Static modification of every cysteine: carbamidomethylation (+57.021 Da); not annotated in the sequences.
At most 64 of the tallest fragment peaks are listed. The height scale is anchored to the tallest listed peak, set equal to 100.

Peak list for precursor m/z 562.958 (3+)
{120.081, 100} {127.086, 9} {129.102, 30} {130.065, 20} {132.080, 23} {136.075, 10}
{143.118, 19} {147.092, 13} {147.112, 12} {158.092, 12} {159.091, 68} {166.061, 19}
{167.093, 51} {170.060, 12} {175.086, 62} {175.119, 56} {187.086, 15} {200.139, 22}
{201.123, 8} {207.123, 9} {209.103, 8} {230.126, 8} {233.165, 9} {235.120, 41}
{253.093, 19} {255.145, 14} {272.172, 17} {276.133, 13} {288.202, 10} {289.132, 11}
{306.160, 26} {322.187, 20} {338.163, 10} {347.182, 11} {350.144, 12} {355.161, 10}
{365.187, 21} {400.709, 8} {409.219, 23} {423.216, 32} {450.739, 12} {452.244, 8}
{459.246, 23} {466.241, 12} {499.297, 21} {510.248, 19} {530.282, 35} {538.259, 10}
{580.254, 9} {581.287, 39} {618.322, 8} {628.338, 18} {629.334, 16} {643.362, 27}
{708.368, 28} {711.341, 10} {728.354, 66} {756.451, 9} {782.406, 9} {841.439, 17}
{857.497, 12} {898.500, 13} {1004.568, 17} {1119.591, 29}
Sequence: FWPHDFTLLAHFR
Confidence: high
Modifications: none
Elemental formula: C84H111N21O17
Calculated monoisotopic mass: 1685.8467 Da
Intensity explained: 34%
Protein match: Putative glucose-6-phosphate 1-epimerase (yeaD, P39173)
Taxon: Escherichia coli
Ions assigned: y1 at 175.119, y2 at 322.187, y3 at 459.246, y3^2 at 230.126, y4 at 530.282, y5 at 643.362, y6 at 756.451, y7 at 857.497, y8 at 1004.568, y9 at 1119.591, y1-NH3 at 158.092, a2 at 306.160, PHD internal at 350.144, PHDFTL internal at 711.341, immonium F at 120.081, immonium W at 159.091

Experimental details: The sample was obtained from Escherichia coli. Proteins were proteolysed with trypsin. Instrument = Q Exactive; fragmentation = HCD.